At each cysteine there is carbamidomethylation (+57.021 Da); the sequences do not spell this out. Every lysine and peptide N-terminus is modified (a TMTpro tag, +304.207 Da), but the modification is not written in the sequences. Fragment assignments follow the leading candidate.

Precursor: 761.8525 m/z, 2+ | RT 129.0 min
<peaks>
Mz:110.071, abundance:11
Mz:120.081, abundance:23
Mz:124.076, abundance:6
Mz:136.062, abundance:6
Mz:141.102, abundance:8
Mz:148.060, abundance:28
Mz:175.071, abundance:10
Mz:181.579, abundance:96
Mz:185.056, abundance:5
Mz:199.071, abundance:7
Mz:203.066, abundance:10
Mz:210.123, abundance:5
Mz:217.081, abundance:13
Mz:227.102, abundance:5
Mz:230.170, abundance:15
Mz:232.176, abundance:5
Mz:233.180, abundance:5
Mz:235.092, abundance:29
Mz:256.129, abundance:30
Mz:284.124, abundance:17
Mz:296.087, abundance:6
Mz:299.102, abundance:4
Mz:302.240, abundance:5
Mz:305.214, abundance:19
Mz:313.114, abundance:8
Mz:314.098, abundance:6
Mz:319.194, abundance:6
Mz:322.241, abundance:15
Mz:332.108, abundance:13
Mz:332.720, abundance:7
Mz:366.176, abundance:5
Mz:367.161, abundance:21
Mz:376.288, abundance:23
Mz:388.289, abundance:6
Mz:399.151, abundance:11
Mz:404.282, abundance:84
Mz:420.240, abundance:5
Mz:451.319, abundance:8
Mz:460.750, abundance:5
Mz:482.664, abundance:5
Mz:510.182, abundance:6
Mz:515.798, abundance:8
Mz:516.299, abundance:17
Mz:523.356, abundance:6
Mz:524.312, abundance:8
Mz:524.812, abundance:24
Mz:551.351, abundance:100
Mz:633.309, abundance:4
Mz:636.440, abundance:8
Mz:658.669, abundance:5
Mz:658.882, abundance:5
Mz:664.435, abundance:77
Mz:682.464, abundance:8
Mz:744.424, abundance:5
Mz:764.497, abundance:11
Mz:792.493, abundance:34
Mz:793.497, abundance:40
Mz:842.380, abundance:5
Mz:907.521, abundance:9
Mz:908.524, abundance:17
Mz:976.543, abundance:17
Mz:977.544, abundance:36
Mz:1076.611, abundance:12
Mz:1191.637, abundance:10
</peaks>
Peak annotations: 551.351 (b2) | 404.282 (b1) | 664.435 (b3) | 792.493 (b4) | 235.092 (y2) | 148.060 (y1) | 120.081 (imm. F) | 376.288 (a1) | 305.214 (cleaved tag) | 976.543 (b6-H3PO4) | 217.081 (y2-H2O) | 332.108 (y3-H2O) | 764.497 (a4) | 175.071 (internal DS-CO) | 203.066 (internal DS) | 907.521 (b5) | 636.440 (a3) | 523.356 (a2) | 185.056 (internal DS-H2O)
Proposed peptides:
* VFLQDS(ph)VDSE [95%]
* VFLQDSVDS(ph)E [5%]
Mass error: -1.3 ppm
Explained intensity: 49%
Bond coverage: 7 of 9
Neutral mass: 1521.690 Da
Stretches of unproven order: S6-D8

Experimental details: The analysed material came from Mus musculus. Recorded for this sample: material: bone marrow-derived macrophages. Enzymatic digestion was performed using trypsin. The peptide ions were fragmented by HCD; the mass spectrometer was Orbitrap Eclipse.